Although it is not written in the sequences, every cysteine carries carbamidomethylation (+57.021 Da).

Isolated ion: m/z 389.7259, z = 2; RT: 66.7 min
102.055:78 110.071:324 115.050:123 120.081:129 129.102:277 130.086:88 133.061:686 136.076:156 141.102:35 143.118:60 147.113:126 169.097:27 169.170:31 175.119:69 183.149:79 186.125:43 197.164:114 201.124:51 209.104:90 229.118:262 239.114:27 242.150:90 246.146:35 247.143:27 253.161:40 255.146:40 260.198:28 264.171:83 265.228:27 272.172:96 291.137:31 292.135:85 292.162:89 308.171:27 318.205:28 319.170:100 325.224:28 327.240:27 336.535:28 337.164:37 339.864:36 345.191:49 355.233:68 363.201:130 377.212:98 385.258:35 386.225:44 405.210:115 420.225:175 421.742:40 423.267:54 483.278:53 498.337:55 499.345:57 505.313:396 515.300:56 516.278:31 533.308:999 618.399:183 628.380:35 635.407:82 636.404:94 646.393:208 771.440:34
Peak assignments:
* 133.06 = y1
* 246.15 = y2
* 363.20 = b3
* 533.31 = b5
* 646.39 = b6
* 115.05 = y1-18
* 229.12 = y2-17
* 345.19 = b3-18
* 515.30 = b5-18
* 516.28 = b5-17
* 628.38 = b6-18
* 505.31 = a5
* 618.40 = a6
* 120.08 = imm. F
Proposed sequence: FKSLGLN (favoured, 70%)

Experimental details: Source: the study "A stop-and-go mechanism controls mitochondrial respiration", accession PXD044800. Species of origin: Saccharomyces cerevisiae. Recorded for this sample: material: mitochondria. Proteins were digested with trypsin. Run on Orbitrap Exploris 480.